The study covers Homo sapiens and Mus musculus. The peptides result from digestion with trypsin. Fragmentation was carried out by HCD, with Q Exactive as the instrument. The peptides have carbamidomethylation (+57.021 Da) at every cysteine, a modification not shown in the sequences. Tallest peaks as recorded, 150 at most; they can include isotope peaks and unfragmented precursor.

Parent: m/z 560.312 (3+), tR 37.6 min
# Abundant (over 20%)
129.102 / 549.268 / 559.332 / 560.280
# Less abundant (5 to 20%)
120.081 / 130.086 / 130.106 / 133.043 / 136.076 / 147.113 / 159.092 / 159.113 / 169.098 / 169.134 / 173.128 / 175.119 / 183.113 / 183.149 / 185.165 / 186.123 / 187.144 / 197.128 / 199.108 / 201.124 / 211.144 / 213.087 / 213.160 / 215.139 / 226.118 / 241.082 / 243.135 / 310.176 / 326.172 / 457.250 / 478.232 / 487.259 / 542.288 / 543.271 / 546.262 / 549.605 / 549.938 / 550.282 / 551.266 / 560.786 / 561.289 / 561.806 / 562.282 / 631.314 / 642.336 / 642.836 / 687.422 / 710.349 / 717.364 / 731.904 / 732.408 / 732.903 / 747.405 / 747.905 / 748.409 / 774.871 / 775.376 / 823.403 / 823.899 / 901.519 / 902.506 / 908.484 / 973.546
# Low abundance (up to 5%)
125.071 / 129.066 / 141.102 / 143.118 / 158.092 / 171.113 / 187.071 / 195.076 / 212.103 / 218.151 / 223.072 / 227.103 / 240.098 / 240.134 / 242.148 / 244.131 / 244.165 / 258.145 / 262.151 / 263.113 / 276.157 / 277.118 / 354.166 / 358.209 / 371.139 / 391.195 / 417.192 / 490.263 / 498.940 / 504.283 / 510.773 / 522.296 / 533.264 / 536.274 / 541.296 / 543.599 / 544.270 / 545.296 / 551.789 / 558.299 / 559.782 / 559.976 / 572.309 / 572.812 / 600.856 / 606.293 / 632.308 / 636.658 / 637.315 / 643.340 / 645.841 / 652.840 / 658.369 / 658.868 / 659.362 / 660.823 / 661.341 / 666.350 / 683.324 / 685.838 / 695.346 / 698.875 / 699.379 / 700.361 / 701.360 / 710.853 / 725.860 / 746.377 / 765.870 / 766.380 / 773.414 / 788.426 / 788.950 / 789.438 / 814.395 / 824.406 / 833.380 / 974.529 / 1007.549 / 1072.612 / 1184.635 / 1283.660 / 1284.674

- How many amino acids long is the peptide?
  14 residues long.

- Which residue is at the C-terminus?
  The residue is lysine (K).

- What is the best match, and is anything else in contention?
  GKPIFEVNKQDIYK, 99%

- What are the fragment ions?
    120.081 immonium F
  129.102 y1-18
  130.086 y1-17
  130.106 y1-18+i
  136.076 immonium Y
  147.113 y1
  169.098 b2-17
  186.123 b2
  310.176 y2
  504.283 y8^2
  642.336 y10^2
  642.836 y10^2+i
  643.340 y10^2+2i
  666.350 y5
  698.875 y11^2
  699.379 y11^2+i
  747.405 y12^2
  747.905 y12^2+i
  748.409 y12^2+2i
  908.484 y7
  1007.549 y8
  1283.660 y10
  1284.674 y10+i